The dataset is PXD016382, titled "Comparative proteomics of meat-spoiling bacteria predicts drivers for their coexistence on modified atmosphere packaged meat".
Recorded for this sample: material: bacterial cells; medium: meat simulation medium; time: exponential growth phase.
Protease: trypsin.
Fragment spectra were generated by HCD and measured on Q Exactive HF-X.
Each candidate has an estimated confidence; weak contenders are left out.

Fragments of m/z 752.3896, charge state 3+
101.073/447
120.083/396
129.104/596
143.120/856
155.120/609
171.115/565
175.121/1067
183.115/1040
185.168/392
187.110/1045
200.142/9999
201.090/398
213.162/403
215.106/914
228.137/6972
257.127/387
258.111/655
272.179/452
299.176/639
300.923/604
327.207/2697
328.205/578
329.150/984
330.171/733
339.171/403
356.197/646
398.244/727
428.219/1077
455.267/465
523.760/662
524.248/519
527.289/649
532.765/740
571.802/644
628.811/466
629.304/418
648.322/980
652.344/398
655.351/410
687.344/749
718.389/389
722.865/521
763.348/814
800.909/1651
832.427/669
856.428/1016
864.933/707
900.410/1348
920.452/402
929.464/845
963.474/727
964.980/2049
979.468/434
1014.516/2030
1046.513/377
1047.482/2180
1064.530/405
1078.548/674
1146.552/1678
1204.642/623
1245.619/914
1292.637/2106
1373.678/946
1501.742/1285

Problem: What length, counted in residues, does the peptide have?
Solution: 21 residues.

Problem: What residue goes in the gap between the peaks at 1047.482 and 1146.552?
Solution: It works out to 99.070, which fits valine (V) (residue mass 99.068).

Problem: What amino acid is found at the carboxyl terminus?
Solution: Residue: arginine (R).

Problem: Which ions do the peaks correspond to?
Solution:
175.121 → y1
648.322 → y5
763.348 → y6
900.410 → y7
1047.482 → y8
524.248 → y8^2
1146.552 → y9
1245.619 → y10
1373.678 → y12
687.344 → y12^2
722.865 → y13^2
1501.742 → y14
800.909 → y15^2
864.933 → y16^2
929.464 → y17^2
964.980 → y18^2
1014.516 → y19^2
228.137 → b2
327.207 → b3
398.244 → b4
527.289 → b5
655.351 → b6
856.428 → y16-NH3^2
920.452 → y17-H2O^2
200.142 → a2
143.120 → int VA-CO
171.115 → int VA
185.168 → int IV-CO
201.090 → int AE
213.162 → int IV
257.127 → int GAGA
258.111 → int EQ
299.176 → int AGAV
329.150 → int AEQ
356.197 → int QVGA
428.219 → int VAEQ
101.073 → immonium Q
120.083 → immonium F

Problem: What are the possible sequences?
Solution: NIVAEQVGAGAVVFHDLMNDR [confident]